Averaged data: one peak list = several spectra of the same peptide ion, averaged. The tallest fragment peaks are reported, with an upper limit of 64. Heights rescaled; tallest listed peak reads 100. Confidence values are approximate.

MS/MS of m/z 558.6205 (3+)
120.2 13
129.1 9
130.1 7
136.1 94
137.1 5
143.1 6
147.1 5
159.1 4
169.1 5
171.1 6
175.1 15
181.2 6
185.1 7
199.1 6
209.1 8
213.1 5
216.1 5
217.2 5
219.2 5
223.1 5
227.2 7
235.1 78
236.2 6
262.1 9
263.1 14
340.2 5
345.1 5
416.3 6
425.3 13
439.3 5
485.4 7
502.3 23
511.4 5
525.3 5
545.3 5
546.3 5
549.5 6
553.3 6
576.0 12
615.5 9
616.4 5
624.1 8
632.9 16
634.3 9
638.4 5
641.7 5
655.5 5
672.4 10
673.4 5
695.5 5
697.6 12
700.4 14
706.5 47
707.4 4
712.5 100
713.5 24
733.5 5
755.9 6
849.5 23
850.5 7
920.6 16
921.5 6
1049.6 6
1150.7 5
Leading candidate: YVFNTEAHPLPVMR 99%
Monoisotopic mass: 1672.8395 Da | Bonds covered: 11 of 13 | Order not shown by the fragments: P11-M13
Assigned peaks:
m/z 120.2: imm(F)
m/z 136.1: imm(Y)
m/z 175.1: y_1+
m/z 235.1: a_2+
m/z 263.1: b_2+
m/z 425.3: y_7++
m/z 485.4: y_4-NH3+
m/z 502.3: y_4+
m/z 525.3: y_9++
m/z 576.0: y_10++
m/z 615.5: y_5+
m/z 616.4: y_5+ iso1
m/z 632.9: y_11++
m/z 695.5: y_6-NH3+
m/z 697.6: y_12-H2O++
m/z 706.5: y_12++
m/z 712.5: y_6+
m/z 713.5: y_6+ iso1
m/z 755.9: y_13++
m/z 849.5: y_7+
m/z 850.5: y_7+ iso1
m/z 920.6: y_8+
m/z 921.5: y_8+ iso1
m/z 1049.6: y_9+
m/z 1150.7: y_10+

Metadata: Organism of origin: Zea mays. The data were collected using HCD fragmentation. Low-resolution MS/MS; allow 0.5 m/z on fragment masses.